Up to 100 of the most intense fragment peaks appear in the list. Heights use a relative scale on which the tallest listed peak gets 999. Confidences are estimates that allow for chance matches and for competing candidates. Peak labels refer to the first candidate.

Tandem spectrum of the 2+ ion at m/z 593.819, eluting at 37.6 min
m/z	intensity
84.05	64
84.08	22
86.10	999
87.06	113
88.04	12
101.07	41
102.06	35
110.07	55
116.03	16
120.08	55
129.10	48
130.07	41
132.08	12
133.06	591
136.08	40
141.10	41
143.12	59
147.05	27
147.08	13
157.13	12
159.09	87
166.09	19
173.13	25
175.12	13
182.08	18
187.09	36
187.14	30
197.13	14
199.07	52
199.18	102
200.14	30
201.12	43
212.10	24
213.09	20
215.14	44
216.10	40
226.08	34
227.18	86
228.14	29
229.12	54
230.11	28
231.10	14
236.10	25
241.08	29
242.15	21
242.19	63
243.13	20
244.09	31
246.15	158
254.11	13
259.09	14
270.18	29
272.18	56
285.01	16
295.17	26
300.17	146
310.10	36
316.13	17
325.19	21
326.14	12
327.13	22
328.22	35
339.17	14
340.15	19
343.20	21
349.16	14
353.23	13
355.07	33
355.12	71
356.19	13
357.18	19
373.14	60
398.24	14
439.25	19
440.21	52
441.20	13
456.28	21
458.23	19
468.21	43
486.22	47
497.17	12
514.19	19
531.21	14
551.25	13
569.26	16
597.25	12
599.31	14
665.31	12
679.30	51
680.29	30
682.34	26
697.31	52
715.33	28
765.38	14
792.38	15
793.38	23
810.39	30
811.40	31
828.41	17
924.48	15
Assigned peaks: immonium E-H2O = 84.05; immonium L/I = 86.10; immonium N = 87.06; immonium Q = 101.07; a1 = 102.06; y1-NH3 = 116.03; y1 = 133.06; int(TL-CO) = 187.14; int(TL-H2O) = 197.13; int(LL-CO) = 199.18; int(QT-H2O) = 212.10; int(TL) = 215.14; int(EN-CO) = 216.10; int(EN-H2O) = 226.08; int(LL) = 227.18; y2-H2O = 228.14; y2-NH3 = 229.12; int(QT) = 230.11; a2 = 231.10; b2-H2O = 241.08; int(IQ) = 242.15; int(EN) = 244.09; y2 = 246.15; b2 = 259.09; int(IQT-H2O) = 325.19; int(TLL) = 328.22; int(ENI-H2O) = 339.17; int(IQT) = 343.20; b3-H2O = 355.12; int(NIQ) = 356.19; int(ENI) = 357.18; b3 = 373.14; int(IQTL) = 456.28; a4 = 458.23; b4-H2O = 468.21; b4 = 486.22; b5-NH3 = 597.25; b6-H2O = 697.31; b6 = 715.33; b7-H2O = 810.39; b7-H2O iso1 = 811.40; b7 = 828.41
Candidate sequences: {"EENIQTLLIN": "confident"}
Modified residues: none | Formula: C51H87N13O19 | Calculated mass: 1185.6241 Da | Share of listed intensity explained: 65% | Precursor neutral mass: 1185.623 Da | Termini: one end was not made by the enzyme | Residues the ladder does not order: Q5-T6

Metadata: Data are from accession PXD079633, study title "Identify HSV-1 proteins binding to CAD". The sample derives from Homo sapiens. Sample conditions: strain: HEK293T; material: cell lysate; genotype: overexpression of Flag-tagged CAD; treatment: HSV-1 infection. The digesting enzyme was trypsin. Instrument: Q Exactive (fragmentation by HCD).